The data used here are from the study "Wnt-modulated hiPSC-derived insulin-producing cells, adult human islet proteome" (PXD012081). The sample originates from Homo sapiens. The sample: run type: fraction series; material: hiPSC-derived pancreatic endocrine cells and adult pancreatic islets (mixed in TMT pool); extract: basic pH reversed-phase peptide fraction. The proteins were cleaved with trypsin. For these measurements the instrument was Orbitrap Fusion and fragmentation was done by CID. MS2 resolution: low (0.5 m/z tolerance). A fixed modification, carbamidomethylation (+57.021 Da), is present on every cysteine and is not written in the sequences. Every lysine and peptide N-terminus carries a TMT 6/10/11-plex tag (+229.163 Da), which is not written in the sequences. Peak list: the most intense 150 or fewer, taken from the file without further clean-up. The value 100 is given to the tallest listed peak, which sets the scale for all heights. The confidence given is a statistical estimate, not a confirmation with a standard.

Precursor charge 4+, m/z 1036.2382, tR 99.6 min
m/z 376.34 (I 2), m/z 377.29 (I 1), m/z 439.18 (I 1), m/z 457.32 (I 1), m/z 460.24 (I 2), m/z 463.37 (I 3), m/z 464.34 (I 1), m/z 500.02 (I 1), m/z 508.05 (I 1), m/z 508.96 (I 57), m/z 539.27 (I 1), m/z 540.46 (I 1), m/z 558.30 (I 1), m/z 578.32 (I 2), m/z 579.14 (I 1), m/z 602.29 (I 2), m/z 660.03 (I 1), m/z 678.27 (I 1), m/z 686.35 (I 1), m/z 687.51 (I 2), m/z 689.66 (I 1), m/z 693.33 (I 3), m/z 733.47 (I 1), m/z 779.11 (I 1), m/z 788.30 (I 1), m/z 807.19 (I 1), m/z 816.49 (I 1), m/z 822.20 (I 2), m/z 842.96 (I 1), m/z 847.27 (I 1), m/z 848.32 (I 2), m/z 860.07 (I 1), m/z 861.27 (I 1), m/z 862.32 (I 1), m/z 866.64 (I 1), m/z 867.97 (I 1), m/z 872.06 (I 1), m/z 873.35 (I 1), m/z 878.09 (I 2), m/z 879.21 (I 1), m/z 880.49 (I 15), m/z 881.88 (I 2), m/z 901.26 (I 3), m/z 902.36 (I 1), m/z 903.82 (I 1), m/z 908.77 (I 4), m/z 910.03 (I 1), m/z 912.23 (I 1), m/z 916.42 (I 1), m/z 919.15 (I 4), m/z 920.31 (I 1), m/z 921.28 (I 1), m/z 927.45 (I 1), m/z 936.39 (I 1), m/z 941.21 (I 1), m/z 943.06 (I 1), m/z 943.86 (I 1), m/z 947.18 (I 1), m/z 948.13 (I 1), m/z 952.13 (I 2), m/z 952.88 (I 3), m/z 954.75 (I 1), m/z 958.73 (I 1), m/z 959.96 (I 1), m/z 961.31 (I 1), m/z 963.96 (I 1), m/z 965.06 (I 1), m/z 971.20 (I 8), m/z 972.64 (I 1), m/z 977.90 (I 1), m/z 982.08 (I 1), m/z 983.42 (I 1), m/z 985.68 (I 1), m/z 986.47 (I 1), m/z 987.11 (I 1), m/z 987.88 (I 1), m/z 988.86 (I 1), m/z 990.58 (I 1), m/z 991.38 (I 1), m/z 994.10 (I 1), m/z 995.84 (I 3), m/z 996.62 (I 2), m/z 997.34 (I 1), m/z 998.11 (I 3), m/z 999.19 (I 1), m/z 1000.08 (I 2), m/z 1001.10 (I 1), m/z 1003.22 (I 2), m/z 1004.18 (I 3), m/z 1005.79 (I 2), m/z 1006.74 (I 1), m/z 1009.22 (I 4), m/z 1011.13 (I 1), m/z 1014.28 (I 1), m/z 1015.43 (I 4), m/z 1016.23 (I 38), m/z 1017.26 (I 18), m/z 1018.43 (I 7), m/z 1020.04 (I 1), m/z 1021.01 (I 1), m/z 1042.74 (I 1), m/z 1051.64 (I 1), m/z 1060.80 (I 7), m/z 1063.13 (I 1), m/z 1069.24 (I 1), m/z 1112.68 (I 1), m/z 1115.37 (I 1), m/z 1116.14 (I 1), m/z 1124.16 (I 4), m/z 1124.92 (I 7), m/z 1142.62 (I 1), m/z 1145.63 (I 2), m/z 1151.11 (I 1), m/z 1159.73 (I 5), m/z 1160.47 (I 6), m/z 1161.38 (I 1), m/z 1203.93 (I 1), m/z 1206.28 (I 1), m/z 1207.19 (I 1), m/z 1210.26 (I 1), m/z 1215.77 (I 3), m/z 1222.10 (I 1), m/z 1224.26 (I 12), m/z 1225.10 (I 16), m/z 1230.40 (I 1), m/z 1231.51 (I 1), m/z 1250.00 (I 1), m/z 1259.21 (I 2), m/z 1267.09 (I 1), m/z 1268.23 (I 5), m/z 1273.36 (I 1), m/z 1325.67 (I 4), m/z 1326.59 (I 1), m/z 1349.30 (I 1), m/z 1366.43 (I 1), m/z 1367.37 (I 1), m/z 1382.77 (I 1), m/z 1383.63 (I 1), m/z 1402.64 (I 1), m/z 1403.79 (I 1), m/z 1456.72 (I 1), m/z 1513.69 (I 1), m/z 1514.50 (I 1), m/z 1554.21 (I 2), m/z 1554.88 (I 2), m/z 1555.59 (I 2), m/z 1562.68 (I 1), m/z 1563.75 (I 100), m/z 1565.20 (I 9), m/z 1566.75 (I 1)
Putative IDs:
  AVSDWIDEQEKGSSEQAESDNM(+15.99)DVPPEDDSK selected as M+1 - 90%
Matched intensity: 33%; Cleavages seen: 11 of 30; From protein: Interleukin enhancer-binding factor 3 (ILF3, Q12906); Residues: 44-74
Interpreted peaks: y_4 at 693.33, y_6 at 919.15, b_11²⁺ at 880.49, b_12²⁺ at 908.77, b_13²⁺ at 952.13, b_14²⁺ at 995.84, b_15²⁺ at 1060.80, b_17²⁺ at 1159.73, b_18²⁺ at 1224.26, b_19²⁺ at 1268.23, b_20²⁺ at 1325.67, y_7²⁺ or b_7²⁺ at 508.96, y_7 or b_7 at 1016.23, y_6+i at 920.31